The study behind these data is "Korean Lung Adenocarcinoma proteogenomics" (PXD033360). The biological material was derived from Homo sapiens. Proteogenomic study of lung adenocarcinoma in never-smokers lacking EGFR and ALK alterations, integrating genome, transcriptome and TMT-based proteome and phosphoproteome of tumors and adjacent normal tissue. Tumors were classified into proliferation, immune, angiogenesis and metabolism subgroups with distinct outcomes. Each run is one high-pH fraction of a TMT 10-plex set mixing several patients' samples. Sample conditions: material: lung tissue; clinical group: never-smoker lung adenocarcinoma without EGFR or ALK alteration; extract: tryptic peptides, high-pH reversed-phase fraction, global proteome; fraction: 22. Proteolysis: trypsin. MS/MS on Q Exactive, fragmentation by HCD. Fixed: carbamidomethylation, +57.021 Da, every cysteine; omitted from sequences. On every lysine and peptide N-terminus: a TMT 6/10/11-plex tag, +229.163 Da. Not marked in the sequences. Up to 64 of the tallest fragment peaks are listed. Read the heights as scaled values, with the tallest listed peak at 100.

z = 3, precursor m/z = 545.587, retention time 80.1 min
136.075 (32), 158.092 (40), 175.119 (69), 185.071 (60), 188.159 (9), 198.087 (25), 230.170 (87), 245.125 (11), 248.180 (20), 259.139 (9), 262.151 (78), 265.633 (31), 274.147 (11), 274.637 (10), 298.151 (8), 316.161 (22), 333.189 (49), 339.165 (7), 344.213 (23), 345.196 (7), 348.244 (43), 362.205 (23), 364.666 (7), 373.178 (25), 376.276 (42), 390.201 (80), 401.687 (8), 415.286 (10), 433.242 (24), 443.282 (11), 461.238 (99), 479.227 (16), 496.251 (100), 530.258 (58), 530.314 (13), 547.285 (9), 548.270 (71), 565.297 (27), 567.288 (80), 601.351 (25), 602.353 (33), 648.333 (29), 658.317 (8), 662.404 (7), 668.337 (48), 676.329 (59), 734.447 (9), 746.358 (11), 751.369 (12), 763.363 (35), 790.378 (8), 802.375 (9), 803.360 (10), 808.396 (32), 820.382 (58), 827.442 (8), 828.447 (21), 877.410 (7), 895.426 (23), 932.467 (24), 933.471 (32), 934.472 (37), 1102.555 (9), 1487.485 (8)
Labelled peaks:
y(4) 496.251
b(2) 461.238
cleaved tag 230.170
b(1) 390.201
y(5) 567.288
b(3) 548.270
y(1) 175.119
b(4) 676.329
b(6) 820.382
b(3)-H2O 530.258
y(3) 333.189
y(6) 668.337
y(1)-NH3 158.092
b(5) 763.363
y(8)-CH4SO 808.396
imm Y 136.075
a(4) 648.333
a(2) 433.242
a(1) 362.205
y(9)-CH4SO 895.426
y(3)-NH3 316.161
y(4)-NH3 479.227
y(7)-CH4SO 751.369
b(6)-NH3 803.360
y(2)-NH3 259.139
b(6)-H2O 802.375
b(4)-H2O 658.317
Shortlist:
#1 CASQSGM(ox)TAYGTR, 99%
Chemical formula: C62[13C]4H108N19[15N]O24S2 | Theoretical neutral mass: 1633.7391 Da | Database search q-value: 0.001 | From protein: Calponin-2 (CNN2, Q99439)